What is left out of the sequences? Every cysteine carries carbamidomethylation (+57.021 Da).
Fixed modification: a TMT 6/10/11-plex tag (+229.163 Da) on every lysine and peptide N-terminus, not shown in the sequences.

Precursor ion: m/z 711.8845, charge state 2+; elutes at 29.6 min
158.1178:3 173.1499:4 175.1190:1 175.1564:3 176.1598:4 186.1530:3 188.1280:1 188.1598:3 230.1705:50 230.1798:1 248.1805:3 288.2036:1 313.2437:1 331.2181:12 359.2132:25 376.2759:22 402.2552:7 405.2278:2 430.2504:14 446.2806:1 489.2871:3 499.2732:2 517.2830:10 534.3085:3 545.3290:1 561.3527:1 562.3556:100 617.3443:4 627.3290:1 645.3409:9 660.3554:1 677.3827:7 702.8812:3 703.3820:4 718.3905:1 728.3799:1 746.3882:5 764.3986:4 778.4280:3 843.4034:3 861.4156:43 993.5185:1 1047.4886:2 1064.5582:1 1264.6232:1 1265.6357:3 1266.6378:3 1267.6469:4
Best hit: EASQTN[Deamidated]WK (confidence 0.99)
PTMs: deamidation on N6; Mass error: -0.8 ppm; Bonds covered: 7 of 7; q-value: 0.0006; Source protein: Titin (Ttn, A2ASS6); Neutral mass: 1421.754 Da; Order taken from the database: none
Annotation:
  562.3556 y2
  230.1705 intact tag
  861.4156 b6
  359.2132 b1
  376.2759 y1
  430.2504 b2
  331.2181 a1
  517.2830 b3
  645.3409 b4
  677.3827 y3
  402.2552 a2
  746.3882 b5
  617.3443 a4
  703.3820 p-H2O^2 M+1
  489.2871 a3
  843.4034 b6-H2O
  702.8812 p-H2O^2
  778.4280 y4
  499.2732 b3-H2O
  1047.4886 b7
  627.3290 b4-H2O
  1064.5582 y7
  545.3290 y2-NH3
  728.3799 b5-H2O
  718.3905 a5
  993.5185 y6
  660.3554 y3-NH3

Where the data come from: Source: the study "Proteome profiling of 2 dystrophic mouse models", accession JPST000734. Sample organism: Mus musculus. Sample details: strain: C57BL/6 background; material: tibialis anterior muscle; health: mixed: healthy and Duchenne muscular dystrophy models; multiplexed genotypes: wild type, mdx, mdx52 (3 mice each); fraction: IEF fraction 24. Digested with trypsin. Acquisition details: instrument Q Exactive, fragmentation HCD.